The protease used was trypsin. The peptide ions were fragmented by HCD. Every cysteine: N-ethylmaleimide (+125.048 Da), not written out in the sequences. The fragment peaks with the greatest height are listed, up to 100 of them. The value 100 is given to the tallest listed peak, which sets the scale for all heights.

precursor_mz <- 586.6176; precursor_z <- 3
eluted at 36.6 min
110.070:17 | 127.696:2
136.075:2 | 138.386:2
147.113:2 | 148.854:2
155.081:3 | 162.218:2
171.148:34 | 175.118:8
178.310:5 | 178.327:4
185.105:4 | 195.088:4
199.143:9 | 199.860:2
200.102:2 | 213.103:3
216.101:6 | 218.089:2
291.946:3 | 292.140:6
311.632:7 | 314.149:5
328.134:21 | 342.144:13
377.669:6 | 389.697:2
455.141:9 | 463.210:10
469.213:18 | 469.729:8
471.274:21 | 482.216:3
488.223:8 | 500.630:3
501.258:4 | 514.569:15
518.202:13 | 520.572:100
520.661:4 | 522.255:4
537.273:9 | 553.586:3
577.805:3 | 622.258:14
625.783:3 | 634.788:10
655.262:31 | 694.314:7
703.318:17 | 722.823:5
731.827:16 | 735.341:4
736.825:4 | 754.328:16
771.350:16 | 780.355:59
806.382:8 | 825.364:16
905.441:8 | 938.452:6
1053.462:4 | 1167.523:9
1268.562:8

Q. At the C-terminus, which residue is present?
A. Arginine (R).

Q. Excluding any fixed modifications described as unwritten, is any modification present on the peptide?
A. Nope.

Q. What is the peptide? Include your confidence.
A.
1. VVPGHTNDLAVHCDR: near certain

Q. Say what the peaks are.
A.
110.070  immonium H
155.081  internal-PG
171.148  a2
175.118  y1
195.088  internal-GH
199.143  b2
292.140  internal-PGH
328.134  y4 2+
377.669  y5 2+
469.729  y7 2+
488.223  y12 3+
518.202  y3
520.572  y13 3+
622.258  internal-PGHTND
625.783  y10-H2O 2+
634.788  y10 2+
655.262  y4
694.314  y11-H2O 2+
703.318  y11 2+
722.823  y12-H2O 2+
731.827  y12 2+
754.328  y5
771.350  y13-H2O 2+
780.355  y13 2+
825.364  y6
938.452  y7
1167.523  y9
1268.562  y10